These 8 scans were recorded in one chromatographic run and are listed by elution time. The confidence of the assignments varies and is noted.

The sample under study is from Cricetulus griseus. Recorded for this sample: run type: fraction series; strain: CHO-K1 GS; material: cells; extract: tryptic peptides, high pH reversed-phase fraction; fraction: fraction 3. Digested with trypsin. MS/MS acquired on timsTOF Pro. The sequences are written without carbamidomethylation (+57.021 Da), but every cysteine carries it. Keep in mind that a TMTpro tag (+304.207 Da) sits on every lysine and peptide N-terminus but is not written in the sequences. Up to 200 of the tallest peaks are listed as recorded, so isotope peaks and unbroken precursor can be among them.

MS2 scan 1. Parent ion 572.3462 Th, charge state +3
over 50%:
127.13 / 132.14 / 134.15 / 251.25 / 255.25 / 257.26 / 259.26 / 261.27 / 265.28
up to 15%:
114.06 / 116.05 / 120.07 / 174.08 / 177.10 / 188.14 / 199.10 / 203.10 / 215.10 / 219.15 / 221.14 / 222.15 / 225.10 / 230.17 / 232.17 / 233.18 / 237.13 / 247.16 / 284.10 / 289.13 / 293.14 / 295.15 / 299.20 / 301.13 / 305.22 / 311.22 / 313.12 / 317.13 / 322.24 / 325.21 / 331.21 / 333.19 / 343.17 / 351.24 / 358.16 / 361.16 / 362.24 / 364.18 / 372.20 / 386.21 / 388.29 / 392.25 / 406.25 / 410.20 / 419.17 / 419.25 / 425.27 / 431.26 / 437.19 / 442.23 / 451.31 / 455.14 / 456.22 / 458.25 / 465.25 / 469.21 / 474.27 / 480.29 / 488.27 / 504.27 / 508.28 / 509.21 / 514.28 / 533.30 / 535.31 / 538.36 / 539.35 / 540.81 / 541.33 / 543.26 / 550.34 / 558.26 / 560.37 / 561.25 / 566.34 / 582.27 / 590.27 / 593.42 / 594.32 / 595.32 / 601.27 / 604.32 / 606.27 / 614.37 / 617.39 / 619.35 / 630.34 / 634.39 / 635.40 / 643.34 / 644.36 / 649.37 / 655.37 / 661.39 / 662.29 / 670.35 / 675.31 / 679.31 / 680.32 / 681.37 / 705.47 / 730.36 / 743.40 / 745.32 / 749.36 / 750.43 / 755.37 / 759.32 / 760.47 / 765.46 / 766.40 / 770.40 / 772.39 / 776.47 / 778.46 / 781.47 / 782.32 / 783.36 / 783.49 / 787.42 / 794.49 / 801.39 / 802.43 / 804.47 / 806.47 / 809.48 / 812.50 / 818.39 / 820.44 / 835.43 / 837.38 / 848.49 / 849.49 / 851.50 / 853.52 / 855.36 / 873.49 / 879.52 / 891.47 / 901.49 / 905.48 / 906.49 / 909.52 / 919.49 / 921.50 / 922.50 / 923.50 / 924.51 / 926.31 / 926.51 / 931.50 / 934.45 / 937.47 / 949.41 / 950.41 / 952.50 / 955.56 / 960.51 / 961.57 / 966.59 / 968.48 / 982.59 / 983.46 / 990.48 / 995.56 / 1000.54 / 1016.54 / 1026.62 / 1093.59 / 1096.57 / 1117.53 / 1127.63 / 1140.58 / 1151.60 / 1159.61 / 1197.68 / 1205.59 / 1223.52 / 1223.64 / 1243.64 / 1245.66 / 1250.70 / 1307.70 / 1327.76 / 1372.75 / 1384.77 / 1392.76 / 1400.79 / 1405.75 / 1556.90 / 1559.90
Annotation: 451.31 [y1], 538.36 [y2], 635.40 [y3], 750.43 [y4], 362.24 [b1], 419.25 [b2], 533.30 [b3], 540.81 [b5^2], 617.39 [y3-18], 566.34 [p-18^3], 305.22 [intact tag], 127.13 [reporter], 132.14 [reporter], 134.15 [reporter]
Potential peptides:
* GGNKDPSK, probable
Formula: C56[13C]21H130N14[15N]6O22 | Monoisotopic mass: 1714.0195 Da | Precursor error: -1.6 ppm

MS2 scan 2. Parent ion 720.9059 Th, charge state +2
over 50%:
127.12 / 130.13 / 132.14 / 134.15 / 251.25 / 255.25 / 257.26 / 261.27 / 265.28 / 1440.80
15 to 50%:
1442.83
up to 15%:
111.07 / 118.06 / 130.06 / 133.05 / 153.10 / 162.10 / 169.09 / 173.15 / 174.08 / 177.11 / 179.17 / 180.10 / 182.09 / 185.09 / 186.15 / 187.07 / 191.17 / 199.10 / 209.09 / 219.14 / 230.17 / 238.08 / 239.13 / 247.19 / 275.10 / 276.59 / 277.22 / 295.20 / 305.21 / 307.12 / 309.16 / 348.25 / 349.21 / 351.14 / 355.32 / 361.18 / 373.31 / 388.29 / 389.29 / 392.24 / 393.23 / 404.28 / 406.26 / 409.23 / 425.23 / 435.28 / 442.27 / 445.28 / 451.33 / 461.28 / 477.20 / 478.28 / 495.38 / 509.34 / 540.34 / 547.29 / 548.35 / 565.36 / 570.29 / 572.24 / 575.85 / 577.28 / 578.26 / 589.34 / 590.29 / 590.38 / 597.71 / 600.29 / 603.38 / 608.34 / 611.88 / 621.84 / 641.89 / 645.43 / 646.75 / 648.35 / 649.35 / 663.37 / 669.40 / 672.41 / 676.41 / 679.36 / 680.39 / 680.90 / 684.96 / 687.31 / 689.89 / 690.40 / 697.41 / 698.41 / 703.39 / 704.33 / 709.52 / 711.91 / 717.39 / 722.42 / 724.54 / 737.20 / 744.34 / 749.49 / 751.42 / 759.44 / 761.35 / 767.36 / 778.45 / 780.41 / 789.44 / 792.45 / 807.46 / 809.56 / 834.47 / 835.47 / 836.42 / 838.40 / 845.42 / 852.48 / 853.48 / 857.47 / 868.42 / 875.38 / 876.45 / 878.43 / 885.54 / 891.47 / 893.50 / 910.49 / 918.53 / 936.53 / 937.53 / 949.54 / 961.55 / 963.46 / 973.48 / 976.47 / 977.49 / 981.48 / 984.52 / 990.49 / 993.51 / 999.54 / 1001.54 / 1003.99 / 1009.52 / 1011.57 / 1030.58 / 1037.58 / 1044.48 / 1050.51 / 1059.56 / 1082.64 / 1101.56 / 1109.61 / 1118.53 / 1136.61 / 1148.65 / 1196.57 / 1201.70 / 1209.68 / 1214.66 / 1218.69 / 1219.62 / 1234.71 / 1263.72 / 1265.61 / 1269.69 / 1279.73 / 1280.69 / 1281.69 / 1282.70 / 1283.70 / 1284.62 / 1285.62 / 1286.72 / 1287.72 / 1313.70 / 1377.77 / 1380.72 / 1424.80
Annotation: 565.36 [y2], 680.39 [y3], 751.42 [y4], 999.54 [y6], 442.27 [b1], 589.34 [b2], 876.45 [b5], 990.49 [b6], 1440.80 [p], 305.21 [intact tag], 127.12 [reporter], 130.13 [reporter], 132.14 [reporter], 134.15 [reporter]
Potential peptides:
* HFTADNK, favoured

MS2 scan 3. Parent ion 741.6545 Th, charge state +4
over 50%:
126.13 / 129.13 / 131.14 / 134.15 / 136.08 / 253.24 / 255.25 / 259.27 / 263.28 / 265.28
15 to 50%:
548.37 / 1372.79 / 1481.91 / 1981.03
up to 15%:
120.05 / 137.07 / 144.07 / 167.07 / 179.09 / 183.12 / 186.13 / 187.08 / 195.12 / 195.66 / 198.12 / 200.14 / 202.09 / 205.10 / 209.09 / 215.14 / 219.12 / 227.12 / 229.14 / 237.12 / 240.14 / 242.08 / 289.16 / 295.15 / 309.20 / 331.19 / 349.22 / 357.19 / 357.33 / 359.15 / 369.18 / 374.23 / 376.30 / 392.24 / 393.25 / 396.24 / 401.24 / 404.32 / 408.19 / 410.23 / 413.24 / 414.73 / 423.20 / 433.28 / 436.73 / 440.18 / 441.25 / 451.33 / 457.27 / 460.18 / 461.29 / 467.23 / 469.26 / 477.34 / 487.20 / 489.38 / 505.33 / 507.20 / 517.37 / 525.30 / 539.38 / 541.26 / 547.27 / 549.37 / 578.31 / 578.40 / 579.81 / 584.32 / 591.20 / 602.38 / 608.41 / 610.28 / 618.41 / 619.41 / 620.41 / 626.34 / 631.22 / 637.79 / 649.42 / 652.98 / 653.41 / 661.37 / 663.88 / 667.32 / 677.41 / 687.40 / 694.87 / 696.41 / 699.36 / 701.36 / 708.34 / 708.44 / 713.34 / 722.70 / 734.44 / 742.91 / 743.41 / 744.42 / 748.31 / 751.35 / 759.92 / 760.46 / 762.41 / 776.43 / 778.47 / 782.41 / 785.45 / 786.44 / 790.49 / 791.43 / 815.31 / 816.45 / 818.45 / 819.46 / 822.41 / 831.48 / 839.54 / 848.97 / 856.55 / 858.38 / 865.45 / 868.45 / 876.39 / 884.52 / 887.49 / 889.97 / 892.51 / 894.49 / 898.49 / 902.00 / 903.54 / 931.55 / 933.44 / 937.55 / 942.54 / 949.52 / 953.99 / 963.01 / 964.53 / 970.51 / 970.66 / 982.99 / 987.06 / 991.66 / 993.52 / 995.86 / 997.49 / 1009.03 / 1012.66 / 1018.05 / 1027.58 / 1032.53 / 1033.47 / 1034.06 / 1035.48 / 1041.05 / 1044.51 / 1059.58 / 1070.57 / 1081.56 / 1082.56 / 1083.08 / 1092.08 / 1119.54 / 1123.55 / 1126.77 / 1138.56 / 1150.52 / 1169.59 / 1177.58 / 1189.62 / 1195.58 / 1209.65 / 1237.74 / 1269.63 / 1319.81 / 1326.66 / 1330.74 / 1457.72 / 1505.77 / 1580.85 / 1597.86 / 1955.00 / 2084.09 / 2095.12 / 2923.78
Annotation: 548.37 [y2], 619.41 [y3], 392.24 [b1], 505.33 [b2], 602.38 [b3], 818.45 [b5], 931.55 [b6], 1597.86 [b12], 898.49 [b14^2], 963.01 [b15^2], 1041.05 [b17^2], 626.34 [y9-18^2], 894.49 [y14-17^2], 1027.58 [b7-18], 1580.85 [b12-17], 889.97 [b14-17^2], 953.99 [b15-18^2], 982.99 [b16-17^2], 1032.53 [b17-17^2], 1082.56 [b18-18^2], 1083.08 [b18-17^2], 477.34 [a2], 136.08 [imm Y], 126.13 [reporter], 129.13 [reporter], 131.14 [reporter], 134.15 [reporter], 549.37 [y2 iso1], 819.46 [b5 iso1]
Potential peptides:
* SLPESLNNGRPQPTEGVTYAPK, probable
Formula: C118[13C]14H213N31[15N]4O41 | Monoisotopic mass: 2962.6009 Da | Precursor error: -4.1 ppm

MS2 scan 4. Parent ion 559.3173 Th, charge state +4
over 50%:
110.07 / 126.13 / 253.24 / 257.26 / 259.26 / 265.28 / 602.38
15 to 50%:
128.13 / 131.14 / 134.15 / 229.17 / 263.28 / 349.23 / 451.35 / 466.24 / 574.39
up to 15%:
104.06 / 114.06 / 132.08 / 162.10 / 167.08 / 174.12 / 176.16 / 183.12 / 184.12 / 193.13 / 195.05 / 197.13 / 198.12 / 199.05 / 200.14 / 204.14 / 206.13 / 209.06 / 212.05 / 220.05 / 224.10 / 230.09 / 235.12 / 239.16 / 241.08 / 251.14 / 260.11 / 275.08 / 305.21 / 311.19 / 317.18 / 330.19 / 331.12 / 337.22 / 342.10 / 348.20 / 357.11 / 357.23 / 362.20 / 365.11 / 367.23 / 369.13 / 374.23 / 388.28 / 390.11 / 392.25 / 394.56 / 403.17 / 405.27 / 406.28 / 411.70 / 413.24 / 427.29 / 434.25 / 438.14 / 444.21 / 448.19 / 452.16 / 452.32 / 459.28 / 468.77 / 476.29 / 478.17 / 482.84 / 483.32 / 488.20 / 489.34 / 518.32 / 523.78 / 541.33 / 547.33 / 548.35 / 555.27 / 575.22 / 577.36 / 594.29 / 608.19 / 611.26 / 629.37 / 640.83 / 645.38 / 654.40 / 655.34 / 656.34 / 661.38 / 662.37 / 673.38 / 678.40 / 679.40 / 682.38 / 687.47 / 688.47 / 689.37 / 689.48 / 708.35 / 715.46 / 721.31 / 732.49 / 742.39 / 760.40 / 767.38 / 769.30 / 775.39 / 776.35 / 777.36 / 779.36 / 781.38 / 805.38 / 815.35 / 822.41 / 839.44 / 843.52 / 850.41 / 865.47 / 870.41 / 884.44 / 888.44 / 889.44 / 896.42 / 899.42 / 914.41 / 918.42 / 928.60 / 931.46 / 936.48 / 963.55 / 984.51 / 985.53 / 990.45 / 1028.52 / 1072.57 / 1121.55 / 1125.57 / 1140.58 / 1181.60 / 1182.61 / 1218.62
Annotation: 673.38 [y5], 931.46 [y7], 466.24 [y7^2], 1181.60 [y9], 760.40 [y12^2], 392.25 [b1], 602.38 [b3], 715.46 [b4], 843.52 [b5], 656.34 [y5-17], 914.41 [y7-17], 574.39 [a3], 687.47 [a4], 348.20 [internal LPH], 721.31 [internal PHIEED], 110.07 [imm H], 305.21 [intact tag], 126.13 [reporter], 128.13 [reporter], 131.14 [reporter], 134.15 [reporter], 688.47 [a4 iso1], 1182.61 [y9 iso1]
Potential peptides:
* SPLLQLPHIEEDNLRR, probable
Formula: C92[13C]7H165N27[15N]2O29 | Monoisotopic mass: 2233.2504 Da | Precursor error: -4.6 ppm

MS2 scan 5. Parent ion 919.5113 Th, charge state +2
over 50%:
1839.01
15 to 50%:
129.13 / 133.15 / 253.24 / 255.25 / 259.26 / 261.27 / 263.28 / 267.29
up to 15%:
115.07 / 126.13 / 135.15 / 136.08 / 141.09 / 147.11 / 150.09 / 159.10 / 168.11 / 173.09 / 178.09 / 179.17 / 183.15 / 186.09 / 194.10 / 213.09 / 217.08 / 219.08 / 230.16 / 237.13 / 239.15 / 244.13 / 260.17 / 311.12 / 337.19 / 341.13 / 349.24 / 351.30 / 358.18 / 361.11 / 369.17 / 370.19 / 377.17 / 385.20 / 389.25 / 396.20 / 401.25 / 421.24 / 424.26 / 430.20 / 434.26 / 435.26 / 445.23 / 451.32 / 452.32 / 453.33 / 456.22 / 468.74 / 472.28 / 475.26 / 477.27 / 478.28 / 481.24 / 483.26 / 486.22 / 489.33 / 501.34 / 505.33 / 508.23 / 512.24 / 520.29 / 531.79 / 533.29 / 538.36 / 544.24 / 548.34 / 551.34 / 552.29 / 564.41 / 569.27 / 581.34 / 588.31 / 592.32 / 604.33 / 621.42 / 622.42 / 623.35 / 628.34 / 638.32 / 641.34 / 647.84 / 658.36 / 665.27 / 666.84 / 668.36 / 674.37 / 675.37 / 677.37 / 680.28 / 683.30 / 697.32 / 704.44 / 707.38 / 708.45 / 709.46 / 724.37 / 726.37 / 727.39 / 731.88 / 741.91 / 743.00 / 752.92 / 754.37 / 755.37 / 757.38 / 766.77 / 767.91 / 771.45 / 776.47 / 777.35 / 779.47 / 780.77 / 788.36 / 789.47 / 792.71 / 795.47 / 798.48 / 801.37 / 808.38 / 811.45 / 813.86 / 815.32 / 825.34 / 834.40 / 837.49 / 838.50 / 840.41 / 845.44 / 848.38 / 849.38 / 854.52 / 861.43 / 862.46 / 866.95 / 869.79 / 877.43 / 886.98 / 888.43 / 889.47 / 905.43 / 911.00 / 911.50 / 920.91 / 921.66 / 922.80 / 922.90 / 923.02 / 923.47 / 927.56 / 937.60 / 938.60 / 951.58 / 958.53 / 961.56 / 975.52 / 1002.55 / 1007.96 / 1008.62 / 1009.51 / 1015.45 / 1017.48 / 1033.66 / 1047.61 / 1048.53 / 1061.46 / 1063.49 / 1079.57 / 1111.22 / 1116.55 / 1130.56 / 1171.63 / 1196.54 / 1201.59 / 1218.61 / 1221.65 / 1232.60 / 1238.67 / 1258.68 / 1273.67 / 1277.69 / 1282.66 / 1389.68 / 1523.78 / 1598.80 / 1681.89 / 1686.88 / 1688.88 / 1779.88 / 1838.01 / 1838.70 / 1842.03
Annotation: 451.32 [y1], 564.41 [y2], 621.42 [y3], 708.45 [y4], 837.49 [y5], 434.26 [b1], 581.34 [b2], 668.36 [b3], 888.43 [b5], 1130.56 [b7], 707.38 [b4-18], 911.00 [p-17^2], 1838.01 [p], 126.13 [reporter], 129.13 [reporter], 133.15 [reporter], 135.15 [reporter], 435.26 [b1 iso1], 622.42 [y3 iso1], 709.46 [y4 iso1], 838.50 [y5 iso1], 911.50 [p-17^2 iso1]
Potential peptides:
* EFSGYIESGLK, uncertain

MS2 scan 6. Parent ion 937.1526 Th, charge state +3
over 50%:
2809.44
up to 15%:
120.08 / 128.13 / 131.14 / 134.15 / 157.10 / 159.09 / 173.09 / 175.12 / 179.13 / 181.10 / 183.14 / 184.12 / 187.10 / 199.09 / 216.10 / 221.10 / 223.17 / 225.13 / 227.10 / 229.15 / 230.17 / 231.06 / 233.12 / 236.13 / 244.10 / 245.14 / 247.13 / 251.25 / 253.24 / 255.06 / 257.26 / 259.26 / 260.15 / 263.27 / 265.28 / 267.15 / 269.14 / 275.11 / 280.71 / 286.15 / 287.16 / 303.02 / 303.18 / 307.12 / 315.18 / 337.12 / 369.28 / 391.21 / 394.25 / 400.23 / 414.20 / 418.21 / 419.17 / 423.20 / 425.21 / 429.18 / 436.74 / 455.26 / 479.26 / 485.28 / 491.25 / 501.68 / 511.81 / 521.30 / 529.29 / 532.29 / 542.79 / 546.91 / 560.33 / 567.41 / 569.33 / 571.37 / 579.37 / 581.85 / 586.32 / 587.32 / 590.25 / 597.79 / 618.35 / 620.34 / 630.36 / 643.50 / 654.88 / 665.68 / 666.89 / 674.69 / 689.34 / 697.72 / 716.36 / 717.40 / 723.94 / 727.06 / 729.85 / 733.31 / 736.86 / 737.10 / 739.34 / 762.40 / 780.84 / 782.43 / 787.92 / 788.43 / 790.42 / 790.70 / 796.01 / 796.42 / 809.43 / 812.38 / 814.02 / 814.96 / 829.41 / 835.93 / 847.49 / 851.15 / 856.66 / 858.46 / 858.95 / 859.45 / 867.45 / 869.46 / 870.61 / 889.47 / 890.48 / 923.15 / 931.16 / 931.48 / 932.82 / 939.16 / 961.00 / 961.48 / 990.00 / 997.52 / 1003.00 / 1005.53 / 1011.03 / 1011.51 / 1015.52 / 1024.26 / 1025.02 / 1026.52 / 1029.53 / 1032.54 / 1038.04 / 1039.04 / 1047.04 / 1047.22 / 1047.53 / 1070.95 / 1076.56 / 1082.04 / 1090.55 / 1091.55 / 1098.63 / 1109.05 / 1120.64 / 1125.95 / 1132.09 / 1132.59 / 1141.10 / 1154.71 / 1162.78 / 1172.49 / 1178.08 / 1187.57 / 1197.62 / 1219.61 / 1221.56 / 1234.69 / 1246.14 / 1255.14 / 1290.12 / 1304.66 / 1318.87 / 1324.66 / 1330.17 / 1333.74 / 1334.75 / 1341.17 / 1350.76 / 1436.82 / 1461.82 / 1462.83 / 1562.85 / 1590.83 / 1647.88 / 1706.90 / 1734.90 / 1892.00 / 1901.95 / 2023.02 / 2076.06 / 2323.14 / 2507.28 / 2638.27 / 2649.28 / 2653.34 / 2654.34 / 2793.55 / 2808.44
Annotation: 175.12 [y1], 303.18 [y2], 418.21 [y3], 630.36 [y5], 717.40 [y6], 788.43 [y7], 889.47 [y8], 1219.61 [y11], 560.33 [b7^2], 1234.69 [b8], 1333.74 [b9], 1461.82 [b10], 1590.83 [b11], 1647.88 [b12], 1734.90 [b13], 961.00 [b14^2], 1011.51 [b15^2], 1047.04 [b16^2], 1090.55 [b17^2], 2507.28 [b20], 286.15 [y2-17], 729.85 [y13-18^2], 394.25 [b4-17^2], 858.95 [b13-18^2], 859.45 [b13-17^2], 1003.00 [b15-17^2], 2076.06 [b16-17], 1038.04 [b16-18^2], 1082.04 [b17-17^2], 1562.85 [a11], 931.16 [p-18^3], 931.48 [p-17^3], 2809.44 [p], 120.08 [imm F], 159.09 [imm W], 128.13 [reporter], 131.14 [reporter], 134.15 [reporter], 890.48 [y8 iso1], 1047.53 [b16^2 iso1], 1334.75 [b9 iso1], 1462.83 [b10 iso1]
Potential peptides:
* VRFPLSDDVQEGSWTASVLDQR, probable
Formula: C117[13C]7H194N32[15N]2O40 | Monoisotopic mass: 2808.4367 Da | Precursor error: -0.3 ppm

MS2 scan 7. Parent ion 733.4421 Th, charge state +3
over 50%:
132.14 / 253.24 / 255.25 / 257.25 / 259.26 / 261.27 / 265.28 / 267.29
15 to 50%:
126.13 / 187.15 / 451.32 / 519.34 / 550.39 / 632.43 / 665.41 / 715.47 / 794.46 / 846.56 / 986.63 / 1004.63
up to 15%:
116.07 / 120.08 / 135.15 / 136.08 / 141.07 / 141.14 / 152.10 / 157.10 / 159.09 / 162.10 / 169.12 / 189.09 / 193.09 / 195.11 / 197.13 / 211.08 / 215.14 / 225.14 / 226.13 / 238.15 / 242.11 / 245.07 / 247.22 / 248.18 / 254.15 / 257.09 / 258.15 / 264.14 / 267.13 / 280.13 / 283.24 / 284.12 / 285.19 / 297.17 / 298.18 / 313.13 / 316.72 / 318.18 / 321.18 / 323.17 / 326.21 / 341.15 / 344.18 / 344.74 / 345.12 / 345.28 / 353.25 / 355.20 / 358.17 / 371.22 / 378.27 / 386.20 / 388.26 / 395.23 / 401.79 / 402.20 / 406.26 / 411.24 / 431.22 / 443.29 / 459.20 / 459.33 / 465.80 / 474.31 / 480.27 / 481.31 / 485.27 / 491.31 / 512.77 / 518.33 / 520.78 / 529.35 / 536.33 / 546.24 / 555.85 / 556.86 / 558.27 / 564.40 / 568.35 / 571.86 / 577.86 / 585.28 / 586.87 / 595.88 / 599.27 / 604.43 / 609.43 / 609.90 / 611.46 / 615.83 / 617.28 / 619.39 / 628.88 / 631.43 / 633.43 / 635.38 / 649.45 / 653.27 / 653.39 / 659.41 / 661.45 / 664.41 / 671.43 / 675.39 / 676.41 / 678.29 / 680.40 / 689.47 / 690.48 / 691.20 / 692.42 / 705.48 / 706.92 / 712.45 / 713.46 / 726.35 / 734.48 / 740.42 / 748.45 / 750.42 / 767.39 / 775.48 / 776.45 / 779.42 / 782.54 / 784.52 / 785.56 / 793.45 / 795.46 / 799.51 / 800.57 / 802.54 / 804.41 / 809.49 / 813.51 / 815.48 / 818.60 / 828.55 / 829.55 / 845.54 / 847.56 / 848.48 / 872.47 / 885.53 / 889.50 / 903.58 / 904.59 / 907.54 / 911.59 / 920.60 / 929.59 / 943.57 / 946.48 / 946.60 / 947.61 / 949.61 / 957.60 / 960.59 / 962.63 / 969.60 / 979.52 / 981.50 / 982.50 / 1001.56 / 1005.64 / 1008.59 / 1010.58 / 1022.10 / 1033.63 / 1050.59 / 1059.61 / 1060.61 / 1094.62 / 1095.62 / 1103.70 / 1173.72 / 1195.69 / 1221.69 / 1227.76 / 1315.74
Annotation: 451.32 [y1], 550.39 [y2], 665.41 [y3], 794.46 [y4], 907.54 [y5], 1008.59 [y6], 1095.62 [y7], 406.26 [b1], 519.34 [b2], 632.43 [b3], 846.56 [b5], 947.61 [b6], 1004.63 [b7], 1103.70 [b8], 776.45 [y4-18], 715.47 [b4-18], 828.55 [b5-18], 929.59 [b6-18], 378.27 [a1], 604.43 [a3], 258.15 [internal TGV], 126.13 [reporter], 132.14 [reporter], 135.15 [reporter], 633.43 [b3 iso1], 795.46 [y4 iso1], 829.55 [b5-18 iso1], 847.56 [b5 iso1]
Potential peptides:
* TILTLTGVSTLEDVK, secure
Formula: C86[13C]14H174N18[15N]4O31 | Monoisotopic mass: 2197.3066 Da | Precursor error: -1.0 ppm

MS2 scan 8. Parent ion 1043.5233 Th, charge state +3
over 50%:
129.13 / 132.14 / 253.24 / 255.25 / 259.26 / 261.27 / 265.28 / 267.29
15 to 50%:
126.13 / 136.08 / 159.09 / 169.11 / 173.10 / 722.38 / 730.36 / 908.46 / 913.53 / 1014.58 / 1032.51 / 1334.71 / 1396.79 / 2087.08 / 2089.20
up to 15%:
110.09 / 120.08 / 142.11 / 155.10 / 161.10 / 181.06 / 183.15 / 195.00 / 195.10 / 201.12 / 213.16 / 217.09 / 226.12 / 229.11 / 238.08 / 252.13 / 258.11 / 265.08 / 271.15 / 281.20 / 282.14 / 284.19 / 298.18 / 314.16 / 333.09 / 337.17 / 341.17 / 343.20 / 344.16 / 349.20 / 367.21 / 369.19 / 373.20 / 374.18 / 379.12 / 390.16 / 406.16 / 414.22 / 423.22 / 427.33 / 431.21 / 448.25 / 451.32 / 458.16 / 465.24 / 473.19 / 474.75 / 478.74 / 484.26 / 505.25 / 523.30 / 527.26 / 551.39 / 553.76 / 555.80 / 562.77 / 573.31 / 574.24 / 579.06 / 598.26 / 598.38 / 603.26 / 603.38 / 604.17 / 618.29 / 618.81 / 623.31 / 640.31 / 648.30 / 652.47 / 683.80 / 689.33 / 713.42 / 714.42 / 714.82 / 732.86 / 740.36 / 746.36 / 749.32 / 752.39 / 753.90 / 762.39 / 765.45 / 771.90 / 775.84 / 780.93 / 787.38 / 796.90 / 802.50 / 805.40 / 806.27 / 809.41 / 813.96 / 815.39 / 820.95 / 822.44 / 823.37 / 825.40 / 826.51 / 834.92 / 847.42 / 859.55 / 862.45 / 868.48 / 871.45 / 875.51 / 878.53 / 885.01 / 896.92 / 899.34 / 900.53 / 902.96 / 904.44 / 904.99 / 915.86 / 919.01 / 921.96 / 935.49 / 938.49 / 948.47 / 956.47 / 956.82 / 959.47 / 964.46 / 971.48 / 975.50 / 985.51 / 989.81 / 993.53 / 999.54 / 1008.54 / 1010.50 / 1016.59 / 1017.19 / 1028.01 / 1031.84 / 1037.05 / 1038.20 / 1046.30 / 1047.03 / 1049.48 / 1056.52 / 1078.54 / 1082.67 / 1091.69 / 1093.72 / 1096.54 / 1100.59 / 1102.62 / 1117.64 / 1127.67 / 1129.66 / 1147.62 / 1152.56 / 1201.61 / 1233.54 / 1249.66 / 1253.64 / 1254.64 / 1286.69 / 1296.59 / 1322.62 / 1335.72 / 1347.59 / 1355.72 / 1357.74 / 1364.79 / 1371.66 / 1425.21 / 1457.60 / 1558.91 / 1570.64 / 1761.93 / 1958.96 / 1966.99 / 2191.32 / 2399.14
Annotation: 451.32 [y1], 598.38 [y2], 713.42 [y3], 826.51 [y4], 913.53 [y5], 1014.58 [y6], 1127.67 [y7], 1396.79 [y10], 1253.64 [y19^2], 465.24 [b1], 623.31 [b3], 722.38 [b4], 908.46 [b5], 1296.59 [b9], 120.08 [imm F], 136.08 [imm Y], 159.09 [imm W], 126.13 [reporter], 129.13 [reporter], 132.14 [reporter]
Potential peptides:
* CSAVWSEDGCIYPATITSIDFK, secure
Formula: C127[13C]14H216N28[15N]4O43S2 | Monoisotopic mass: 3127.5492 Da | Precursor error: -0.3 ppm